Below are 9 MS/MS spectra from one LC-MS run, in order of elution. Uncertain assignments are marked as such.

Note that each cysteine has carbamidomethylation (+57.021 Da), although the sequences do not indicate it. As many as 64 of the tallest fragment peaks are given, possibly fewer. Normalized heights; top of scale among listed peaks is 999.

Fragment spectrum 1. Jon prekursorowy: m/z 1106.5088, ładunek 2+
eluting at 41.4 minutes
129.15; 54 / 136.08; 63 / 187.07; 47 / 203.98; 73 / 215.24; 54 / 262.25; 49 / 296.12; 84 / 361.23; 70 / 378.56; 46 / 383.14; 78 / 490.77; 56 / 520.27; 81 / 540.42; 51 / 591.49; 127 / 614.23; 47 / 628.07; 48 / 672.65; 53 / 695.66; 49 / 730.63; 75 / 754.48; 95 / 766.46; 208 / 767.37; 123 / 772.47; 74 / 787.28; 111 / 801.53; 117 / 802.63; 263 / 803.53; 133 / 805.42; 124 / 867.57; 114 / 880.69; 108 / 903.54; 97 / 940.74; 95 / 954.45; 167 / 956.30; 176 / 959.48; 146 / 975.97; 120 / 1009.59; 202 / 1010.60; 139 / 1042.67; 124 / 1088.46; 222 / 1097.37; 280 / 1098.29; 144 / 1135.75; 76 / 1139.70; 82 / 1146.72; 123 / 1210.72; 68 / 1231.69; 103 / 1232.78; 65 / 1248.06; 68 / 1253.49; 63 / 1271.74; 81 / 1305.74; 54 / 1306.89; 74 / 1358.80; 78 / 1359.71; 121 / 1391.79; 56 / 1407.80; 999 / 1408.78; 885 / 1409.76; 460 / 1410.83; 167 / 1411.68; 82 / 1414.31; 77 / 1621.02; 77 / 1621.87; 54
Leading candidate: GTHSHAYVSSFMSTDEIVDK via the M+1 peak
Certainty: almost certain, 99%
Modifications: none
Elemental formula: C95H143N25O34S
Backbone bonds with an ion: 10 of 19
Neutral mass: 2211.003 Da (M+1 peak)
Annotation: b10-H2O = 1009.59, b10-H2O M+1 = 1010.60, b6 = 591.49, y7-H2O = 801.53, b7 = 754.48, b3 = 296.12, b5 = 520.27, y11 = 1271.74, b4 = 383.14, y12 = 1358.80, y3 = 361.23, imm Y = 136.08, y11-H2O = 1253.49, b12 = 1305.74, y1-H2O = 129.15, y2 = 262.25

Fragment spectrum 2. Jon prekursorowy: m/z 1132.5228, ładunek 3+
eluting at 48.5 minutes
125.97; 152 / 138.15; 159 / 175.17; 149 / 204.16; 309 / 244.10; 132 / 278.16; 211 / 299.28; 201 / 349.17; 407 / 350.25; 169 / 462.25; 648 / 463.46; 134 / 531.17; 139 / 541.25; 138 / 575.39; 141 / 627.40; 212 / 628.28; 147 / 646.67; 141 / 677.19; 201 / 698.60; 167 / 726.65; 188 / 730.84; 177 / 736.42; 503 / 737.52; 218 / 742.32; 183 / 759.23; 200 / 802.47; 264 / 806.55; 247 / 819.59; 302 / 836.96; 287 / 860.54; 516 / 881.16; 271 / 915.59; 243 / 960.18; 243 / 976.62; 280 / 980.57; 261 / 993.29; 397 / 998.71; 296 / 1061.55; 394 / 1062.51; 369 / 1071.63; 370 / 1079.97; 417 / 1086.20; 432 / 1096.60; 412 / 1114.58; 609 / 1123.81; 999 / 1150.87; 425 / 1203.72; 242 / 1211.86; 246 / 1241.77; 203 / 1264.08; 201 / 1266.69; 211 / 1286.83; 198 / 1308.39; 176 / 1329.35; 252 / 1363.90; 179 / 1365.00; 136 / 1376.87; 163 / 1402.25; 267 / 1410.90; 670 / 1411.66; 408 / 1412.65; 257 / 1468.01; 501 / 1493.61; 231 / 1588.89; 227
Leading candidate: YNAILPASNHFQEGQVVNESESSSSSGATGNGR via the M+1 peak
Certainty: more likely than not, 75%
Next best: YNAILPASNHFQEGQVVN[Deamidated]ESESSSSSGATGNGR (less likely, 10%)
Neutral mass: 3394.547 Da (M+1 peak)
Annotation, assuming the first: y28 2+ or b27 2+ = 1410.90, b4 = 462.25, b3 = 349.17, a8 = 802.47, y11 = 980.57, y9 = 806.55, b2 = 278.16, y1 = 175.17, b5 or y6 = 575.39, b10 2+ = 541.25

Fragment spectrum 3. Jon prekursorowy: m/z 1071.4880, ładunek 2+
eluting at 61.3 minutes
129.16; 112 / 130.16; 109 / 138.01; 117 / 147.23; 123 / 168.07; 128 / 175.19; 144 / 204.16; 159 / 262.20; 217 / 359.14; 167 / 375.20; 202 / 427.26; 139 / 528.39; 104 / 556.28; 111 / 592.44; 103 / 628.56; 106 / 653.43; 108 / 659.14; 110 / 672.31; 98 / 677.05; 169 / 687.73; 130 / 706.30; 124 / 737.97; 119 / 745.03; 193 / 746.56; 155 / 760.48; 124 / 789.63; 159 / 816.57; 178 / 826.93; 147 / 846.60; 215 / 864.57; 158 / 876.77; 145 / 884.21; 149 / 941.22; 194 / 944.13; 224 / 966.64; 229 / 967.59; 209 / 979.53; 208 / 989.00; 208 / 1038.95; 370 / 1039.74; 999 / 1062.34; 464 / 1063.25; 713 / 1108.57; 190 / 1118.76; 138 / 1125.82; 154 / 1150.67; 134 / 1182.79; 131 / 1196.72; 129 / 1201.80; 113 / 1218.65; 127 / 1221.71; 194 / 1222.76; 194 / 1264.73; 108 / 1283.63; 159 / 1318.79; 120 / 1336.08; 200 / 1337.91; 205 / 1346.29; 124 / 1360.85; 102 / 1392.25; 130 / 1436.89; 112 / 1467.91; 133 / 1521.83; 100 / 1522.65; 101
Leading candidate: M[Oxidation]NLSDEVDLEDYVSRPDK via the M+1 peak
Certainty: almost certain, 99%
Modifications: oxidation on M1
Elemental formula: C89H141N23O36S
Backbone bonds with an ion: 8 of 17
Neutral mass: 2140.961 Da (M+1 peak)
Annotation: precursor-H2O 2+ = 1062.34, y2 or b2 = 262.20, y8 = 979.53, b3 = 375.20, y10 = 1221.71, y9 = 1108.57, y3 = 359.14, y7 = 864.57, y15 2+ = 884.21, b6 = 706.30, y1 = 147.23, y1-H2O = 129.16

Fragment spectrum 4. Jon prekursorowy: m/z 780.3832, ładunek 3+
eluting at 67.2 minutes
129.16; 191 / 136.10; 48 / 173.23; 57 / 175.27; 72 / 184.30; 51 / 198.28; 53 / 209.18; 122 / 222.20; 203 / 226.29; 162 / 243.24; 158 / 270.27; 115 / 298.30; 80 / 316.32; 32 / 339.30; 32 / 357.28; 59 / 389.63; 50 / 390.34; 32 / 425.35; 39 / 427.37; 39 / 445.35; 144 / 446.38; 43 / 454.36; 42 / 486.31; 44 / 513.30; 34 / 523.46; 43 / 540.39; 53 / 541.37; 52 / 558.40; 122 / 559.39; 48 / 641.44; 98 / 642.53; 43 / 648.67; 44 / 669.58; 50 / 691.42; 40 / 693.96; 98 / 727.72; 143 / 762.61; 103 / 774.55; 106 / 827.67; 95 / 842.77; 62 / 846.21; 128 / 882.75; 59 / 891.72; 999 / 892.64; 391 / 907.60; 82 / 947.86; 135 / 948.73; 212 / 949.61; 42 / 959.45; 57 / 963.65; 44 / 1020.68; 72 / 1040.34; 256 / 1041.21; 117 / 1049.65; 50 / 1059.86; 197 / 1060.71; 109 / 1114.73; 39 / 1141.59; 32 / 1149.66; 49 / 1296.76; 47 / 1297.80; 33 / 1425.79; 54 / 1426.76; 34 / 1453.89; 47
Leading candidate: NKW[Oxidation]IPCVEFELEHGFVYR
Certainty: more likely than not, 75%
Neutral mass: 2338.128 Da
Annotation: y14 2+ = 891.72, b2-NH3 = 226.29, b2 = 243.24, b3 = 445.35, y15 2+ = 947.86, b4 = 558.40, precursor-H2O 3+ = 774.55, y5 = 641.44, y7 = 907.60, y1 = 175.27, y8 = 1020.68, y11 = 1425.79, b4-H2O = 540.39, y9 = 1149.66, b4 M+1 = 559.39, imm Y = 136.10, y10 = 1296.76, y5 M+1 = 642.53, b3 M+1 = 446.38, y7 2+ = 454.36, y11 M+1 = 1426.76, y10 M+1 = 1297.80

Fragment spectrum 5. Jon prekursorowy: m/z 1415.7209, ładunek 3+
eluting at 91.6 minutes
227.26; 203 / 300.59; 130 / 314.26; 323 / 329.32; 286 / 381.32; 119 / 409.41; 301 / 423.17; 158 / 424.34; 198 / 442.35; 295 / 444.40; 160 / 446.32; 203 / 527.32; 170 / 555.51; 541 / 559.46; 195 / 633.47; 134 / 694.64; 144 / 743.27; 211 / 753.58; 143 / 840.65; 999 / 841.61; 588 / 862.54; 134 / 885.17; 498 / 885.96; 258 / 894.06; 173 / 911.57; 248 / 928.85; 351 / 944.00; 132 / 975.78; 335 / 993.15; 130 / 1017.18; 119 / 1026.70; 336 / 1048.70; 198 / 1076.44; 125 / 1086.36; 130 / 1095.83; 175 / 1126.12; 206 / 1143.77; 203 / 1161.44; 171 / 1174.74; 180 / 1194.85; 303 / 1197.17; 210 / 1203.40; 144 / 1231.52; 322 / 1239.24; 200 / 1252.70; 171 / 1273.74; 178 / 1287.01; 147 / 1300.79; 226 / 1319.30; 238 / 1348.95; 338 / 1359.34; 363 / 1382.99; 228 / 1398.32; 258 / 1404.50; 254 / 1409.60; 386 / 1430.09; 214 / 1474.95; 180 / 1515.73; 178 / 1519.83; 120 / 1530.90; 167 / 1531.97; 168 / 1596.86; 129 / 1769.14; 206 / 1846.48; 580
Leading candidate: LLSLQPTSADVVYKEVNDSELSSPSSDNLEDAPPSISLVK via the M+1 peak
Certainty: highly likely, 85%
Modifications: none
Elemental formula: C184H299N45O69
Backbone bonds with an ion: 12 of 39
Neutral mass: 4244.141 Da (M+1 peak)
Annotation: y8 or b8 = 840.65, b5 = 555.51, y17 2+ = 885.17, precursor-H2O 3+ = 1409.60, y18 2+ = 928.85, y10 or b10 = 1026.70, b3 = 314.26, b4-H2O = 409.41, y9 or b9 = 911.57, y13 = 1382.99, y25 2+ = 1300.79, y17 = 1769.14, b2 = 227.26, y4 = 446.32, y5 = 559.46, y36 3+ = 1273.74, b13 2+ = 694.64, b7 = 753.58, b20-H2O 2+ = 1086.36

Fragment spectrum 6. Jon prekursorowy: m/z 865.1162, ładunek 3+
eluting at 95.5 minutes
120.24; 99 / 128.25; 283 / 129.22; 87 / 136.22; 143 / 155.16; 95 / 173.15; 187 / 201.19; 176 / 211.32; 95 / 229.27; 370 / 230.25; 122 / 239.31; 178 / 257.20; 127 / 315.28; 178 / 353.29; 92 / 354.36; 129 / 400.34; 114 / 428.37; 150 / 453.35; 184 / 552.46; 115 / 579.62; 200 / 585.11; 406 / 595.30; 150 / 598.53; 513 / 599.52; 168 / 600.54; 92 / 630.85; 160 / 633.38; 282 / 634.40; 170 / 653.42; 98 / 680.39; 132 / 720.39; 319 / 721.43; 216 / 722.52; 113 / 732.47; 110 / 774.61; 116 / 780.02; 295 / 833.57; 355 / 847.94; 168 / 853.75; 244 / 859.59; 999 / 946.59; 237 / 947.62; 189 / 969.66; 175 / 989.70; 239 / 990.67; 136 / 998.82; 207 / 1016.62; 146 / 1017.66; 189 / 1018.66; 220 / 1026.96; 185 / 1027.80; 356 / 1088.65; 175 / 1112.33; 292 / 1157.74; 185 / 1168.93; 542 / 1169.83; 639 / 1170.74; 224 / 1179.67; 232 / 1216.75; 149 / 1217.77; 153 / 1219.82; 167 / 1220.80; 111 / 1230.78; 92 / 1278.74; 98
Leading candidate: [Acetyl]-ITNGLDFEDKLHPGGPFDPLGLAK
Certainty: about even, 40%
Neutral mass: 2592.327 Da
Annotation: y22 2+ or y12 = 1168.93, y6 = 598.53, y12 2+ = 585.11, a2 = 229.27, y22 3+ = 780.02, y21 2+ = 1112.33, a1 = 128.25, b18-H2O 2+ = 989.70, b22-H2O 2+ = 1179.67, b18 2+ = 998.82, y19 2+ = 1026.96, y2-NH3 = 201.19, y18 2+ = 969.66, y6 M+1 = 599.52, y23 2+ = 1219.82, b4 = 428.37, b2 = 257.20, imm F = 120.24, y13 2+ = 653.42

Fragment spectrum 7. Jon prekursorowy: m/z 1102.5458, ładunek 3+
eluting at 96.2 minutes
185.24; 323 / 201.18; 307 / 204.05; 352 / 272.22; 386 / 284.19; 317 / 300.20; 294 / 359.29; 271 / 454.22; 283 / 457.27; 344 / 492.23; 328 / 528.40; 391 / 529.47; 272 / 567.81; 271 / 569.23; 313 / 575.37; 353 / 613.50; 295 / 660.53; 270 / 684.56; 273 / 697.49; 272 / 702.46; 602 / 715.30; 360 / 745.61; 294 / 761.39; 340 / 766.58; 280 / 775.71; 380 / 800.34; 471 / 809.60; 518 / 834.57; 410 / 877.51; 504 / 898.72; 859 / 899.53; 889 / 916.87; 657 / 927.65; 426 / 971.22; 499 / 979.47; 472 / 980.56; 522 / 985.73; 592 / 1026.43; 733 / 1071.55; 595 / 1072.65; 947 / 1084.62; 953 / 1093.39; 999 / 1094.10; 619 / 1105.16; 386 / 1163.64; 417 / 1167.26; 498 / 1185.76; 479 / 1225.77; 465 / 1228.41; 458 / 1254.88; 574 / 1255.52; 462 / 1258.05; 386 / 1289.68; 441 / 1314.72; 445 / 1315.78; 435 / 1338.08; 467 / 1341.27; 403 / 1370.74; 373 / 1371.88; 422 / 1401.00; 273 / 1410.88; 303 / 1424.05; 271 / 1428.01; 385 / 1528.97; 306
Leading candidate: AQQGEVAMEANLTEPGYSLELSSPVPIGYPR via the M+2 peak
Certainty: highly likely, 85%
Next best: AQQGEVAMEAN[Deamidated]LTEPGYSLELSSPVPIGYPR via the M+1 peak (less likely, 5%)
Modifications: none
Elemental formula: C145H227N37O49S
Backbone bonds with an ion: 11 of 30
Neutral mass: 3304.616 Da (M+2 peak)
Annotation, assuming the first: y10 = 1072.65, y8 = 898.72, y17 2+ = 916.87, y6 = 702.46, y9 = 985.73, y11 = 1185.76, y12 = 1314.72, y12 M+1 = 1315.78, b26-H2O 2+ = 1341.27, y2 = 272.22, y13 = 1428.01, y4 = 492.23, b6 = 613.50, a3 = 300.20, b7 or y6-H2O = 684.56

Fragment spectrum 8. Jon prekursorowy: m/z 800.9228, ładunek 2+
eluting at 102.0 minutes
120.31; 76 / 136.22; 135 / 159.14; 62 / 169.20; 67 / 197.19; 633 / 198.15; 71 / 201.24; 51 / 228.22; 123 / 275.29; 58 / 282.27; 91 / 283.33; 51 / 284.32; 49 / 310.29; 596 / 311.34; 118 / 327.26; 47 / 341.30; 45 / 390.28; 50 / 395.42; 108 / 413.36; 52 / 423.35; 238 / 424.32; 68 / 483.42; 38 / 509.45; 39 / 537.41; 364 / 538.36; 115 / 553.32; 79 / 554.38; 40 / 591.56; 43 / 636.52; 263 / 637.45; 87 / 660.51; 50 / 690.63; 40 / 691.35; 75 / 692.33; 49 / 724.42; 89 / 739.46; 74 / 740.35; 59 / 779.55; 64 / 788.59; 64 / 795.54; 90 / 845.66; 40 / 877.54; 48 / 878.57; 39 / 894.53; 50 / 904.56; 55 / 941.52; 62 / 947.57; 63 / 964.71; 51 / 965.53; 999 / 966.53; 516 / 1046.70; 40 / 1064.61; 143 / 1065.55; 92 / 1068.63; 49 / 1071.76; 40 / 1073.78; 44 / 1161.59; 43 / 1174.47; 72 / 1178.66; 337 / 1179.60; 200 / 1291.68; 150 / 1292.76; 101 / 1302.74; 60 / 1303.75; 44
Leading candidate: [Delta:H(2)C(2)]-IGIINVPEWYDAGK
Certainty: highly likely, 90%
Modifications: an acetaldehyde adduct on the N-terminus
Precursor mass error: +0.8 ppm
Backbone bonds with an ion: 9 of 13
Neutral mass: 1599.831 Da
Annotation: y8 = 965.53, b2 = 197.19, b3 = 310.29, y8 M+1 = 966.53, b5 = 537.41, y10 = 1178.66, b6 = 636.52, b4 = 423.35, y10 M+1 = 1179.60, y11 = 1291.68, y9 = 1064.61, imm Y = 136.22, b5 M+1 = 538.36, a4 = 395.42, y11 M+1 = 1292.76, y9 M+1 = 1065.55, a3 = 282.27, b6 M+1 = 637.45, y5 = 553.32, y6 = 739.46, b4 M+1 = 424.32, a2 = 169.20, y8-H2O = 947.57, imm W = 159.14, y3 = 275.29, y4 = 390.28, y10-NH3 = 1161.59, b8-NH3 = 845.66, y9-H2O = 1046.70, a5 = 509.45, y8 2+ = 483.42

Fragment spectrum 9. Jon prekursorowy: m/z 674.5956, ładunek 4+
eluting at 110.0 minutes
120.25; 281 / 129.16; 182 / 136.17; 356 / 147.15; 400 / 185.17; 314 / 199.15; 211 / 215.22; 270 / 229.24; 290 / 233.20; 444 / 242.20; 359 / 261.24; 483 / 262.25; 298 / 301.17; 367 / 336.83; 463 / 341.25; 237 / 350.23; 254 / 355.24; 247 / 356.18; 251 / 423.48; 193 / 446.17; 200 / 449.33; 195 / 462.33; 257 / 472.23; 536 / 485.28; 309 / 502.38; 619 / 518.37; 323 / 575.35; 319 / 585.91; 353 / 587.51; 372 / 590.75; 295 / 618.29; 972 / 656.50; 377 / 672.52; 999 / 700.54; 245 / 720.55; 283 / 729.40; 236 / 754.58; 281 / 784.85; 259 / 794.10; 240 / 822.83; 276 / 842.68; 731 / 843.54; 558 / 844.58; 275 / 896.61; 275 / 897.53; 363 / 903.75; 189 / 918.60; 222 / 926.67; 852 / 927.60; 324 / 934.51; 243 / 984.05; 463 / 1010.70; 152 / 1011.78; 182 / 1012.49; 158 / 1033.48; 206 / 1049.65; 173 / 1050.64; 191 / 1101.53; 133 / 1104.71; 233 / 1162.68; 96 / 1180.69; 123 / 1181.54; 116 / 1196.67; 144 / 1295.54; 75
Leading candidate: LFIQIIDPADEDKFDFDPLDVTK via the M+1 peak
Certainty: almost certain, 99%
Modifications: none
Elemental formula: C125H188N26O40
Backbone bonds with an ion: 15 of 22
Neutral mass: 2694.353 Da (M+1 peak)
Annotation: y6 = 672.52, y16 3+ = 618.29, y16 2+ = 926.67, y14 2+ = 842.68, b4 = 502.38, b2 = 261.24, y17 2+ = 984.05, y6 2+ = 336.83, a2 = 233.20, y1 = 147.15, y17 3+ = 656.50, y15 3+ = 585.91, y5 = 575.35, b4-NH3 = 485.28, y12 2+ = 720.55, imm F = 120.25, y13 2+ = 784.85, y4 = 462.33, b3-H2O = 356.18, a6 = 700.54, y8 = 934.51, y1-H2O = 129.16, y9 = 1049.65, b17 2+ = 1012.49, y10 = 1196.67

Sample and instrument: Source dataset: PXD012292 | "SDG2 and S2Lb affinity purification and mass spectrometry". The sample material stems from Arabidopsis thaliana. Sample conditions: material: seedlings; time: 10 days old. The sample was digested using trypsin. Source instrument: Orbitrap Fusion. The fragment scans are low resolution (about ±0.5 m/z).